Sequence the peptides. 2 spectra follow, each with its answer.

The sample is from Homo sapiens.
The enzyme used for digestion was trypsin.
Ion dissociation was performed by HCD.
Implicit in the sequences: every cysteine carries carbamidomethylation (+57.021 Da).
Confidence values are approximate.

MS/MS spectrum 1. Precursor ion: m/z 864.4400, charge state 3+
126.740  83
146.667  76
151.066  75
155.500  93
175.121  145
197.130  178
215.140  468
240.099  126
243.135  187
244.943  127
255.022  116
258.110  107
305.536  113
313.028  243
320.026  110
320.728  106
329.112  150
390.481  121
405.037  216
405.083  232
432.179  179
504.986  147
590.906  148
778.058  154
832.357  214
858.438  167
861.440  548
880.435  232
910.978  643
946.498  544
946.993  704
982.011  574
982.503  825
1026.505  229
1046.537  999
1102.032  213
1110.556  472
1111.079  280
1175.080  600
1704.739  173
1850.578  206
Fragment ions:
  1046.537 y18++
  946.993 y16++ M+1
  910.978 y15++
  1175.080 y20++
  982.011 y17++
  861.440 y14++
  946.498 y16++
  1110.556 y19++
  215.140 a2
  880.435 y7
  1102.032 y19-NH3++
  243.135 b2
  858.438 parent-H2O+++
  175.121 y1
  240.099 int(EQ-H2O)
  258.110 int(EQ)
First choice: EIEQEAAVELSQLRDPQHDLDR
How sure: 0.90
Molecular formula: C108H175N33O41
Share of listed intensity explained: 59%
Bond coverage: 9 of 21
Measured neutral mass: 2590.298 Da

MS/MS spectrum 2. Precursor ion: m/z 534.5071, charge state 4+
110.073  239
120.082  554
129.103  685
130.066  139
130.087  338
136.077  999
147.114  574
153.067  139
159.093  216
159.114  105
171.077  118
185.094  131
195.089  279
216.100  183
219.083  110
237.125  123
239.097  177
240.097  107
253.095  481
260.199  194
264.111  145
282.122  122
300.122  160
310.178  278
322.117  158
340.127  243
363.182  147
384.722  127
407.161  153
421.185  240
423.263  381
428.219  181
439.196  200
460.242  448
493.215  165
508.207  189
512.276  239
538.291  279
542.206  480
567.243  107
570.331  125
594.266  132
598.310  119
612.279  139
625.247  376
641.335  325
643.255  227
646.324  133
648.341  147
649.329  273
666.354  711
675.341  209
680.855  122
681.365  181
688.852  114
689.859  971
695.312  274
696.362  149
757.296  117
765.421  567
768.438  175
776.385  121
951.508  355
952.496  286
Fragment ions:
  136.077 imm Y
  689.859 y11++
  666.354 y5
  129.103 y1-H2O
  147.114 y1
  765.421 y6
  460.242 y11+++
  423.263 y3
  951.508 y7
  130.087 y1-NH3
  641.335 y10++
  538.291 y4
  195.089 b2
  649.329 y5-NH3
  110.073 imm H
  159.093 imm W
  260.199 y2
  428.219 int(PSDK)
  300.122 int(N[+0.9840]PS)
  407.161 int(QDY)
  363.182 b4-H2O
  648.341 y5-H2O
  264.111 b3-H2O
  185.094 int(PS)
  680.855 y11-H2O++
  282.122 b3
  757.296 b7
First choice: GHSVCTN[+0.9840]PSDKWVQDYIK
How sure: 0.99
Molecular formula: C93H139N25O31S
Share of listed intensity explained: 56%
Bond coverage: 11 of 17
Source protein: C-C motif chemokine 14 (CCL14, Q16627)
Measured neutral mass: 2133.999 Da